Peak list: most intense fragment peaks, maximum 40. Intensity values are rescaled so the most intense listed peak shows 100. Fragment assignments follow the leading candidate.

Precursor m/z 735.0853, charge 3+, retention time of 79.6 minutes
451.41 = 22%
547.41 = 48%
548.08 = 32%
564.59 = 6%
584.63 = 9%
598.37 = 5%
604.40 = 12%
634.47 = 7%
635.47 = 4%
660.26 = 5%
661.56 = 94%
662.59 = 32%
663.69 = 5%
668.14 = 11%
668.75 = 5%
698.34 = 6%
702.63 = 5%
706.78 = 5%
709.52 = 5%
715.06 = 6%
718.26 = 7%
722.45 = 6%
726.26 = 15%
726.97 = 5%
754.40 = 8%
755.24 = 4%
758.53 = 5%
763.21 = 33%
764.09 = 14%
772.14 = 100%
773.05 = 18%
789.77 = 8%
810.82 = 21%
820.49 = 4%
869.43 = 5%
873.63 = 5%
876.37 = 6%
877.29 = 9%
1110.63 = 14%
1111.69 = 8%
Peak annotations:
451.41,y(1) +K(tmtpro)
564.59,y(2) +L
661.56,y(3) +P
810.82,y(9)^2
876.37,y(10)^2 +M
584.63,y(10)^3
754.40,b(7)
869.43,b(8) +D
1110.63,b(10) +QI
772.14,b(11)^2 +K(tmtpro)
820.49,b(12)^2 +P
877.29,b(13)^2 +L
763.21,b(11)-H2O^2
668.14,y(6)^2 or y(12)^3
662.59,y(3) 13C
755.24,b(7) 13C
1111.69,b(10) 13C
Possible sequences:
1. SDSYMGLDQIK(tmtpro)PLK(tmtpro) - 99%
Modified residues: a TMTpro tag on K11 and a TMTpro tag on K14
Error: +5.7 ppm
Bonds covered: 8 of 13
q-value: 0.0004
Protein match: Translocation protein SEC63 homolog (SEC63, Q9UGP8)
Stretches of unproven order: S1-Y4, G6-L7, Q9-I10

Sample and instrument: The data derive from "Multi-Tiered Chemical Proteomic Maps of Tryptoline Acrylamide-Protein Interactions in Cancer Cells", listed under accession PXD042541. The material is from Homo sapiens. The sample: strain: Ramos; material: cells. Enzyme used for proteolysis: trypsin. Fragmentation was carried out by CID. Fragments were measured at unit resolution, so match them within 0.5 m/z.